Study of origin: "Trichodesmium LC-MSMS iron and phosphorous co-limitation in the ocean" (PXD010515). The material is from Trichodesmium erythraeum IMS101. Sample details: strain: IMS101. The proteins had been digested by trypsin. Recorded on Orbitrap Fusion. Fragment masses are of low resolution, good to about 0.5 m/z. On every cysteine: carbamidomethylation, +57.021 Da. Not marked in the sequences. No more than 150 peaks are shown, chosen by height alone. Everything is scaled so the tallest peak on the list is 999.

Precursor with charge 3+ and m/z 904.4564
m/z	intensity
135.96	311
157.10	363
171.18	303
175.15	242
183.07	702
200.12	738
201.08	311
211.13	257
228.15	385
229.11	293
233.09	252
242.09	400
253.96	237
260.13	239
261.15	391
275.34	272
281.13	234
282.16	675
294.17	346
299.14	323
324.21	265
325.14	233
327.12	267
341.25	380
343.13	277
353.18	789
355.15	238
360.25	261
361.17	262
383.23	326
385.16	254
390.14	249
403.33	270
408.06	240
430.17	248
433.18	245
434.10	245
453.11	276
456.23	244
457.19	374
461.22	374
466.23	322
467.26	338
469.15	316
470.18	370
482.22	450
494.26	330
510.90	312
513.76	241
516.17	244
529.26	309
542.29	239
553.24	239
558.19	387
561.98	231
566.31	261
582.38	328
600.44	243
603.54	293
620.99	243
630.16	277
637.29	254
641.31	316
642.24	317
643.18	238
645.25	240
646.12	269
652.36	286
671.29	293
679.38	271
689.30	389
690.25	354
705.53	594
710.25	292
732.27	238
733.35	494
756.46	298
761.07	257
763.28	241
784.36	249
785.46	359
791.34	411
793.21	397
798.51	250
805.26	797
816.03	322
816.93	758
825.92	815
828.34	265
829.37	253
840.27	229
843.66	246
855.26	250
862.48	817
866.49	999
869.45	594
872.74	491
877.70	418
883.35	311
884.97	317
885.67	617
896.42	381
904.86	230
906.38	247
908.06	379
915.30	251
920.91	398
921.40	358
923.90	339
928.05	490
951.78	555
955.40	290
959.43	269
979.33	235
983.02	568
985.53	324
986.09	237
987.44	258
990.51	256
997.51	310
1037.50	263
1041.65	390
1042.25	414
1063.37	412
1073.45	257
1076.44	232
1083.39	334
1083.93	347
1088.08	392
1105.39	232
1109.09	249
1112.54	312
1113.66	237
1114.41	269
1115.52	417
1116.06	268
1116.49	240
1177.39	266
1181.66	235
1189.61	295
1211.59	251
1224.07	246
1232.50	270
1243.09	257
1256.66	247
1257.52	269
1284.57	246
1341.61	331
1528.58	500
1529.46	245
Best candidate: QVAAIM[Oxidation]LEALQGEGGIRPGDMTYFK
ID confidence: very strong
Lower-ranked matches: none
PTMs: oxidation on M6; Precursor error: +0.6 ppm; Cleavages seen: 15 of 24; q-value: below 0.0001; Source protein: Acetylornithine aminotransferase (argD, Q111I1); Location: 204-228; Species: Trichodesmium erythraeum; Neutral mass: 2710.347 Da; Stretches of unproven order: Q1-V2, A4-I5, L7-E8, Q11-E13, G15-I16, P18-D20, F24-K25
Fragment ions: 135.96 -> imm(Y), 200.12 -> a2+, 211.13 -> b2-NH3+, 228.15 -> b2+, 281.13 -> b3-H2O+, 294.17 -> y2+, 299.14 -> b3+, 457.19 -> y3+, 558.19 -> y4+, 630.16 -> b6+, 671.29 -> y12++ or y5-H2O+, 689.30 -> y5+, 805.26 -> y22+++, 828.34 -> y15++, 877.70 -> b17++, 884.97 -> y16++, 920.91 -> y17++, 1041.65 -> y19++, 1114.41 -> y9+, 1115.52 -> y20++, 1243.09 -> y23++, 1284.57 -> y11+, 1341.61 -> y12+